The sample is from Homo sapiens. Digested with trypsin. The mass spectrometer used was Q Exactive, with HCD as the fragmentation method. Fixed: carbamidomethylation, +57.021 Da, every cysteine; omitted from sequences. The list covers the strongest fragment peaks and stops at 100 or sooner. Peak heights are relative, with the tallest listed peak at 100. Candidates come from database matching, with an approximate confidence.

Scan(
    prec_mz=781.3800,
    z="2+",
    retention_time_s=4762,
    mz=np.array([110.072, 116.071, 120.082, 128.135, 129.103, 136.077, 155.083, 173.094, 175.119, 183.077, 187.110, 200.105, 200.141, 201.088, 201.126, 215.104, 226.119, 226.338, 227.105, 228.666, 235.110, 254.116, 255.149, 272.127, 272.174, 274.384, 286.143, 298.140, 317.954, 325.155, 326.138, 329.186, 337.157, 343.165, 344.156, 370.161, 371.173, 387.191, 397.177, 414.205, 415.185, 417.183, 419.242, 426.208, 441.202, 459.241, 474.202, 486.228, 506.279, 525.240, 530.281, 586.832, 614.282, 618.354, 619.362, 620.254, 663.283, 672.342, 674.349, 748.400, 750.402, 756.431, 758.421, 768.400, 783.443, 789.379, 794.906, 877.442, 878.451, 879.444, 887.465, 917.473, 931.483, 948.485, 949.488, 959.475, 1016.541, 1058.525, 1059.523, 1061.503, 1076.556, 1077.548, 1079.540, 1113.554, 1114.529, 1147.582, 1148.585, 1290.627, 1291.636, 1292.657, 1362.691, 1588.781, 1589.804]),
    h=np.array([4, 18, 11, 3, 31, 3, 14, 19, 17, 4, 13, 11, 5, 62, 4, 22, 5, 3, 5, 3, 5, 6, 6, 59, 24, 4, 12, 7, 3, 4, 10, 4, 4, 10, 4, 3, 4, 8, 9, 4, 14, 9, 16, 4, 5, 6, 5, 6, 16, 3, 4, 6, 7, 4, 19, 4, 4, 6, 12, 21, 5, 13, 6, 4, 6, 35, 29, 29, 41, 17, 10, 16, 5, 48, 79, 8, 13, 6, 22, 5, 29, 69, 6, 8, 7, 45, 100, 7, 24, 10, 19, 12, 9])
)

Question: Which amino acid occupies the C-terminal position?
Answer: R (arginine).

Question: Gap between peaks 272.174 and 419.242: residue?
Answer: Observed difference: 147.068. Matching residue: phenylalanine (F). Residue mass: 147.068.

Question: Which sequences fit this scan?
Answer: AEAE(me)AQAEELSFPR (prob. 0.90)

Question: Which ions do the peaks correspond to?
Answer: {"b2": 201.088, "b3": 272.127, "y8": 948.485, "y10": 1147.582, "y9": 1076.556, "y7": 877.442, "y2": 272.174, "y9-NH3": 1059.523, "y6": 748.400, "a2": 173.094, "y5": 619.362, "y1": 175.119, "y4": 506.279, "y3": 419.242, "b4": 415.185, "internal-AE(me)A": 286.143, "immonium F": 120.082, "internal-E(me)AQ": 343.165, "b4-H2O": 397.177, "a4": 387.191, "y11": 1290.627, "b6": 614.282, "b5": 486.228, "b3-H2O": 254.116, "y12-H2O++": 672.342, "y9-H2O": 1058.525, "y2-NH3": 255.149, "b2-H2O": 183.077, "internal-E(me)AQ-H2O": 325.155}

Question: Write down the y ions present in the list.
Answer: y1, y2, y3, y4, y5, y6, y7, y8, y9, y10 and y11.

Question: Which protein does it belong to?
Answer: Pyruvate carboxylase, mitochondrial (PC, P11498), residues 929 to 942.

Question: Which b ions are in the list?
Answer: b2, b3, b4, b5 and b6.